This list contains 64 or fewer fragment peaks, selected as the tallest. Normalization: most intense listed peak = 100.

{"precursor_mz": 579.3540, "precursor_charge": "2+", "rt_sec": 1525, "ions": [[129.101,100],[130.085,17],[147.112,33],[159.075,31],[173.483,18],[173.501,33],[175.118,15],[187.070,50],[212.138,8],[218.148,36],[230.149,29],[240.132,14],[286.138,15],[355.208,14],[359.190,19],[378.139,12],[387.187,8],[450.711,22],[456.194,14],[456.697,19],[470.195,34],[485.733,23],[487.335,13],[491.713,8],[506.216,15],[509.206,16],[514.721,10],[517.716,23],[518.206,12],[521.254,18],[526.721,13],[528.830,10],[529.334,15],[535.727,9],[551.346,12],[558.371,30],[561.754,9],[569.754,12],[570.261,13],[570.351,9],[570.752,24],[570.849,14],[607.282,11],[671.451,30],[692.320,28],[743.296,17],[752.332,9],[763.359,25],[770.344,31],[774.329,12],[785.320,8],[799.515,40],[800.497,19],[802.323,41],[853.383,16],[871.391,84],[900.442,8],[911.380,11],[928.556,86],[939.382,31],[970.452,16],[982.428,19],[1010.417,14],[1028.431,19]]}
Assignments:
129.101  y1-H2O
130.085  y1-NH3
147.112  y1
212.138  b2-H2O
230.149  b2
359.190  b3
487.335  y4
528.830  y9^2
558.371  y5
570.351  parent-H2O^2
671.451  y6
799.515  y7
928.556  y8
Shortlist:
1. TKEQLAALRK, high
PTMs: none
Calculated monoisotopic mass: 1156.6928 Da
Share of listed intensity explained: 30%
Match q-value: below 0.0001
Protein match: ATPase inhibitor, mitochondrial (Atp5if1, O35143)
Protein positions: 63-72
Species: Mus musculus
Residues the ladder does not order: A7-R9

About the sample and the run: Species sampled: Mus musculus. The study asks why tumor-associated macrophages cross-present antigens poorly, linking this to hyperactive lysosomal cysteine protease activity, and tests a lysosome-targeted DNA nanodevice (E64-DNA) that inhibits these proteases in mouse tumor models. Proteomics compared whole-cell lysates of M1 and M2 bone marrow-derived macrophages and sorted M1-like and M2-like tumor-associated macrophages. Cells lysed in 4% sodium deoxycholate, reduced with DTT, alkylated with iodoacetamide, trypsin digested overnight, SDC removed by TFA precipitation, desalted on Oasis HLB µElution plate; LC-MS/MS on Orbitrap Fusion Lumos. The peptides come from proteins digested with trypsin. How were the spectra acquired? On Orbitrap Fusion Lumos, using HCD.